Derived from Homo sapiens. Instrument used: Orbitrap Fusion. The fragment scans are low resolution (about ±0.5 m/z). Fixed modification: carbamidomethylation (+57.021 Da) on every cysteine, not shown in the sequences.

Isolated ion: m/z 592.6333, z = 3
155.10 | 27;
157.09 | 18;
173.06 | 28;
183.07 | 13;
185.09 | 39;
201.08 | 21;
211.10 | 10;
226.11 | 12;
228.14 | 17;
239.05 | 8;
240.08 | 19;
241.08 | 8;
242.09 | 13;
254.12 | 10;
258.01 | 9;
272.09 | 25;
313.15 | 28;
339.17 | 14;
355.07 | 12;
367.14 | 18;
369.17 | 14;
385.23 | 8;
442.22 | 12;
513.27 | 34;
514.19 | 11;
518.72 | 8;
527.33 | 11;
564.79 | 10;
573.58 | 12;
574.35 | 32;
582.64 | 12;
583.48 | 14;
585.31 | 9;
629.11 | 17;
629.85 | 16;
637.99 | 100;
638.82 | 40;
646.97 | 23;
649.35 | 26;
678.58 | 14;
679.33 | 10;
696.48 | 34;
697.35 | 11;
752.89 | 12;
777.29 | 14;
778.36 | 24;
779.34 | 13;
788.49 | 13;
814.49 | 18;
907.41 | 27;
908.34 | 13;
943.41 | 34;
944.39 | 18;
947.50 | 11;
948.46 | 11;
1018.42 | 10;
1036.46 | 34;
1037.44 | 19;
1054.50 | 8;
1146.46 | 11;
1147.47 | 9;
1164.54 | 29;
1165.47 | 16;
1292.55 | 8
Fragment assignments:
185.09  y1 +R[Label:13C(6)15N(4)]
313.15  y2 +Q
157.09  y2(2+)
442.22  y3 +E
513.27  y4 +A
649.35  y5 +K[Label:13C(6)15N(2)]
778.36  y6 +E
907.41  y7 +E
1036.46  y8 +E
518.72  y8(2+)
1164.54  y9 +Q
582.64  y9(2+)
1292.55  y10 +Q
646.97  y10(2+)
696.48  y11(2+) +V
752.89  y12(2+) +L
788.49  y13(2+) +A
201.08  b2 +EA
272.09  b3 +A
385.23  b4 +L
1018.42  y8-H2O
637.99  y10-H2O(2+)
183.07  b2-H2O
254.12  b3-H2O
367.14  b4-H2O
173.06  a2
514.19  y4 13C
779.34  y6 13C
908.34  y7 13C
1037.44  y8 13C
1165.47  y9 13C
Possible peptides:
  EAALVQQEEEK[Label:13C(6)15N(2)]AEQR[Label:13C(6)15N(4)] 99%
Modifications: a heavy SILAC label on K11 and a heavy SILAC label on R15; Formula: C60[13C]12H120N16[15N]6O29; Precursor error: -2.0 ppm; Share of listed intensity explained: 58%; Cleavages seen: 13 of 14; Source protein: Spliceosome associated factor 3, U4/U6 recycling protein (SART3, Q15020); Species: Homo sapiens; Neutral mass: 1774.878 Da; Stretches of unproven order: E1-A2